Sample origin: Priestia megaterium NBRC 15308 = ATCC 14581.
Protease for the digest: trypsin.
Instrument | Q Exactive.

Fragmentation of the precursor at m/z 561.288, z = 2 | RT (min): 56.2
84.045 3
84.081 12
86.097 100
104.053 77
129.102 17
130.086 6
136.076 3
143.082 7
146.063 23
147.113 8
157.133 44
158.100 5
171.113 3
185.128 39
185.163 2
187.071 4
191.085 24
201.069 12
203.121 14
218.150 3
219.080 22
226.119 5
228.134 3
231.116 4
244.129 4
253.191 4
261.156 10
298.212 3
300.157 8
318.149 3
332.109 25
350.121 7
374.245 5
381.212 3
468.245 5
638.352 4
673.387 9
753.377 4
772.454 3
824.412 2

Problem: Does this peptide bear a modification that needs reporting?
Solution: No, none.

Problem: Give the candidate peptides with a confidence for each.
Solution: MSMVIGELNK (0.99)

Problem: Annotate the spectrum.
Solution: 84.05 [Imm-E-18], 84.08 [Imm-K-17], 86.10 [Imm-L/I], 104.05 [Imm-M], 129.10 [y1-18], 130.09 [y1-17], 147.11 [y1], 171.11 [internal IG], 187.07 [internal GE], 191.09 [a2], 201.07 [b2-18], 203.12 [internal MV-28], 219.08 [b2], 228.13 [internal LN], 231.12 [internal MV], 244.13 [y2-17], 261.16 [y2], 300.16 [internal IGE], 318.15 [internal SMV], 332.11 [b3-18], 350.12 [b3], 673.39 [y6], 772.45 [y7]
Likely interfering peptide: LALADGISYAK (2+), giving 185.13 [b2], 218.15 [y2], 298.21 [b3], 381.21 [y3], 468.25 [y4], 638.35 [y6], 753.38 [y7], 824.41 [y8]